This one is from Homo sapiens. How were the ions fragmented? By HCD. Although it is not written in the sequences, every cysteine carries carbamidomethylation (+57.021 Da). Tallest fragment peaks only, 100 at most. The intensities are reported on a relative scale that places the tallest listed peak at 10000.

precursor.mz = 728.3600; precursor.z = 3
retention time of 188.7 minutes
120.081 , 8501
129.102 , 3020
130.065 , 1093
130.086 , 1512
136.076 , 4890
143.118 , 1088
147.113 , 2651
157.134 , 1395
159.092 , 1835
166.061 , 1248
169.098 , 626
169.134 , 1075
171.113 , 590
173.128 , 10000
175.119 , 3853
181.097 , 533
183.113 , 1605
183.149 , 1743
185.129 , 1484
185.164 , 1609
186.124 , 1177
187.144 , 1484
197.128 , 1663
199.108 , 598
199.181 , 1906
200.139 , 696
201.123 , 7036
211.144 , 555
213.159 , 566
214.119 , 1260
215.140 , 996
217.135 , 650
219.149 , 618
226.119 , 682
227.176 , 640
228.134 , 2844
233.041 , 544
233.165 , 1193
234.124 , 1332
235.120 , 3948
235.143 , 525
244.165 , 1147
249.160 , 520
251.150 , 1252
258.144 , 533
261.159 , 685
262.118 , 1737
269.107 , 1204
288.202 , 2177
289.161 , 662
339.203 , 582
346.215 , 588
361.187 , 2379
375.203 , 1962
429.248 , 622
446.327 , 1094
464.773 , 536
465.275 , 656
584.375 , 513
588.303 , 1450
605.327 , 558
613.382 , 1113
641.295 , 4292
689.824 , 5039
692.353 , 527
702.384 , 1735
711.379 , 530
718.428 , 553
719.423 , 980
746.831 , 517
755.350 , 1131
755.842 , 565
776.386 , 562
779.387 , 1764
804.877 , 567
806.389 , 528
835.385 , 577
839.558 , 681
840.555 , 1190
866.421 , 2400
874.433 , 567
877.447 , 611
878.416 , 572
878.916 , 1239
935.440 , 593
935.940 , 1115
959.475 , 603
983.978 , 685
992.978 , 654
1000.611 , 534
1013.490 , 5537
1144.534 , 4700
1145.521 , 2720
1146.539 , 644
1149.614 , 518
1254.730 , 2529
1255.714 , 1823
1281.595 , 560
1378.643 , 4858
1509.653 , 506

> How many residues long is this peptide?
Length: 19 residues.

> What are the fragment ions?
y(1) 175.119
y(2) 288.202
y(5) 605.327
y(6) 692.353
y(7) 779.387
y(8) 866.421
y(9) 1013.490
y(10) 1144.534
y(11) 1281.595
y(11) 2+ 641.295
y(12) 1378.643
y(12) 2+ 689.824
y(13) 2+ 755.350
y(14) 2+ 804.877
y(15) 2+ 878.416
y(16) 2+ 935.440
b(2) 201.123
y(5)-NH3 588.303
y(13)-NH3 2+ 746.831
b(2)-H2O 183.113
a(2) 173.128
LL-CO internal 199.181
LN-CO internal 200.139
LL internal 227.176
LN internal 228.134
NF-CO internal 234.124
PH internal 235.120
NF internal 262.118
HM internal 269.107
NFV internal 361.187
LNF internal 375.203
immonium F 120.081
y(16) 2+ isotope 935.940

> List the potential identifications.
#1 SLLNFVMPHMFSSSTSEIR	99%

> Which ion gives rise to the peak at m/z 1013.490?
Ion y(9) is the peak at m/z 1013.490: the last 9 residues (FSSSTSEIR), charge 1+.

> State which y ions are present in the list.
y1, y2, y5, y6, y7, y8, y9, y10, y11, y12, y13, y14, y15 and y16.

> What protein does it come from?
SWI/SNF-related matrix-associated actin-dependent regulator of chromatin subfamily A containing DEAD/H box 1 (SMARCAD1, Q9H4L7), residues 669 to 687.